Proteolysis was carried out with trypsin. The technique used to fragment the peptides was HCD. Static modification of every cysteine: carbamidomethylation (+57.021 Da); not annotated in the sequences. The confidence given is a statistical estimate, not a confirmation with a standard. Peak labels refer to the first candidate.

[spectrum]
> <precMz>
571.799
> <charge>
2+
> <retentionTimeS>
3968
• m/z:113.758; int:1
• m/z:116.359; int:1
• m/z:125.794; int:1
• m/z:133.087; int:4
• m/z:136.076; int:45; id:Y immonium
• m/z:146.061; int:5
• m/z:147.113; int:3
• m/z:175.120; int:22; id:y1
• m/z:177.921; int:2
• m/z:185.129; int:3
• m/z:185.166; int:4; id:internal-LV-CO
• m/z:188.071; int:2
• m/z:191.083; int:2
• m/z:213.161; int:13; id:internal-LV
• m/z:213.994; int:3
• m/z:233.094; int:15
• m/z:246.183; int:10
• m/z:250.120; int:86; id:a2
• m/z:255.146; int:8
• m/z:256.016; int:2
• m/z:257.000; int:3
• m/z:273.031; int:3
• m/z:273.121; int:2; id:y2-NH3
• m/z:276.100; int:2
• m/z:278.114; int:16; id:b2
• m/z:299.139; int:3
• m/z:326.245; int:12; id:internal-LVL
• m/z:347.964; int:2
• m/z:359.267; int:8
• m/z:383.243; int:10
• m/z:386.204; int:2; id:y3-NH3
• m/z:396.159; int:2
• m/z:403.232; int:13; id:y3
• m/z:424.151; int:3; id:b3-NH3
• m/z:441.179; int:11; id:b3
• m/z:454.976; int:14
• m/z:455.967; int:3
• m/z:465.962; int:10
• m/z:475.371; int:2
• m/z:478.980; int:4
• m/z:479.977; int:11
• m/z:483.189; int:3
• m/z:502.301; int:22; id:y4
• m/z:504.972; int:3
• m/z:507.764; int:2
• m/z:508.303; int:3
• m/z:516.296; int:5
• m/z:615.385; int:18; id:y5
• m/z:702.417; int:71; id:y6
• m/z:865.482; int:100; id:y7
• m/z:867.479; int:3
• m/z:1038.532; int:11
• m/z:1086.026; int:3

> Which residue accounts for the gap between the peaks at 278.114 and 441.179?
The match is tyrosine (Y): gap 163.065, residue mass 163.063.

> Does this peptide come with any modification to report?
No, nothing to report.

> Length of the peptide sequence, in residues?
9 amino acid residues.

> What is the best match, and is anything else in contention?
NYYSLVLDR
How sure: secure

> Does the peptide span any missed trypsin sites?
Zero.

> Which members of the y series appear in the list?
y1, y3, y4, y5, y6 and y7.

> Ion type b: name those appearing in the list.
b2 and b3.